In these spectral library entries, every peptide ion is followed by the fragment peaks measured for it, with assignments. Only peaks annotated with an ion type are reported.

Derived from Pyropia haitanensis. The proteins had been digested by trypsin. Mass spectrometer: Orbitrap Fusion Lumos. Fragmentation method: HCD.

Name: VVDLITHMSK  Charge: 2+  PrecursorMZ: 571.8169
> 110.071 79 immonium H
> 171.149 999 a2
> 199.144 334 b2
> 215.103 79 internal VD
> 234.145 63 y2
> 269.106 67 internal HM
> 314.173 420 b3
> 365.187 120 y3
> 370.156 101 internal THM
> 427.248 76 b4
> 502.245 259 y4
> 522.285 93 y9 2+
> 563.309 66 parent-NH3 2+
> 603.296 444 y5
> 716.378 282 y6
> 829.458 218 y7
> 926.489 80 y8-H2O
> 927.464 98 y8-NH3
> 944.492 991 y8
> 1043.553 148 y9
Probability: 99%

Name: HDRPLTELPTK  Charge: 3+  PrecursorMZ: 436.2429
> 129.102 308 y1-H2O
> 130.086 291 y1-NH3
> 147.112 326 y1
> 171.113 103 internal PT-CO
> 181.100 54 internal PT-H2O
> 199.108 71 internal PT
> 230.149 43 y2-H2O
> 231.096 35 internal TE
> 248.161 98 y2
> 253.093 44 b2
> 345.213 153 y3
> 351.690 60 b6-H2O 2+
> 360.695 94 b6 2+
> 392.173 46 b3-NH3
> 416.214 95 b7-H2O 2+
> 425.217 770 b7 2+
> 430.237 87 parent-H2O 3+
> 472.755 51 b8-H2O 2+
> 481.759 582 b8 2+
> 585.334 127 y10 2+
> 670.380 47 y6-H2O
> 702.381 81 b6-H2O
> 821.427 90 a7
> 832.405 48 b7-NH3
> 849.436 999 b7
> 962.513 331 b8
Probability: 99%

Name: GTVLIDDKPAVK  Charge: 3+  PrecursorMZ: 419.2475
> 129.102 496 y1-H2O
> 130.086 195 y1-NH3
> 131.081 286 a2
> 141.065 85 b2-H2O
> 141.101 58 internal PA-CO
> 147.112 186 y1
> 159.076 212 b2
> 169.097 175 internal PA
> 173.129 207 internal TV-CO
> 185.165 552 internal VL-CO
> 201.121 81 internal TV
> 213.159 250 internal VL
> 229.118 69 internal ID
> 240.135 207 b3-H2O
> 246.179 66 y2
> 268.167 139 internal PAV
> 329.200 73 y6 2+
> 353.217 72 b4-H2O
> 386.713 138 y7 2+
> 414.274 775 y4
> 443.263 210 y8 2+
> 542.369 252 y5
> 657.391 300 y6
> 772.422 999 y7
> 885.508 483 y8
Probability: 99%

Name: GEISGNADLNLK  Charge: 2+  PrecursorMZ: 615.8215
> 129.101 85 y1-H2O
> 147.114 61 y1
> 159.076 243 a2
> 173.130 71 internal IS-CO
> 187.071 350 b2
> 201.125 105 internal IS
> 300.157 74 b3
> 374.243 142 y3
> 487.330 148 y4
> 602.347 99 y5
> 673.387 135 y6
> 787.427 148 y7
> 844.455 330 y8
> 931.490 999 y9
> 1044.550 146 y10
Probability: 99%

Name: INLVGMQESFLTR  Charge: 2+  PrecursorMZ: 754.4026
> 175.119 290 y1
> 228.135 793 b2
> 288.137 216 internal VGM
> 341.216 328 b3
> 623.347 253 y5
> 752.386 274 y6
> 880.467 311 y7
> 1011.508 326 y8
> 1068.525 928 y9
> 1069.525 999 y9 isotope
> 1167.587 588 y10
Probability: 99%